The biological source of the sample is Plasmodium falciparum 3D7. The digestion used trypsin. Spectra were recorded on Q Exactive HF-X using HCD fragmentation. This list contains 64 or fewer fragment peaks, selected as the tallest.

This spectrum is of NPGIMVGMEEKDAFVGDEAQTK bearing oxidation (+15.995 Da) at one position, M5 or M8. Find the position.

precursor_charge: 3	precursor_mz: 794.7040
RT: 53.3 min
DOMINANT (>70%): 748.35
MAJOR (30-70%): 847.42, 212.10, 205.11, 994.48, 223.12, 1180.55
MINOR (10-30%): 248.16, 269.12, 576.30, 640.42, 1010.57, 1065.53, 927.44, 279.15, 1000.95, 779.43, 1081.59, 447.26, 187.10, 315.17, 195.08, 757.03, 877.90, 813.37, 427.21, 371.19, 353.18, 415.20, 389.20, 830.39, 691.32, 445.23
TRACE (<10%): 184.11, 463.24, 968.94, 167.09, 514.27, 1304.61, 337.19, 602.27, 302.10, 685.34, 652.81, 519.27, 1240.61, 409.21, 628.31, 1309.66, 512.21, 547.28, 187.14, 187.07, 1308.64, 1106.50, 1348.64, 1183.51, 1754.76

When tested against b7 at 685.34, y16^2 at 877.90 and y17^2 at 927.44, the placement at M5 holds and the placement at M8 does not. NPGIM[+15.9949]VGMEEKDAFVGDEAQTK, with M5 as the site.

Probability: 0.99
Peak labels:
248.16,y2 +TK
447.26,y4 +AQ
576.30,y5 +E
691.32,y6 +D
748.35,y7 +G
847.42,y8 +V
994.48,y9 +F
1065.53,y10 +A
1180.55,y11 +D
1308.64,y12 +K
877.90,y16^2
927.44,y17^2 +V
1000.95,y18^2 +M[+15.9949]
212.10,b2 +NP
269.12,b3 +G
628.31,b6 +IM[+15.9949]V
685.34,b7 +G
830.39,y8-NH3
415.20,y8-H2O^2
195.08,b2-NH3
512.21,b5-NH3
184.11,a2
187.07,int(DA)
302.10,int(GDE)
315.17,int(KDA)
514.27,int(PGIM[+15.9949]V)
1309.66,y12+i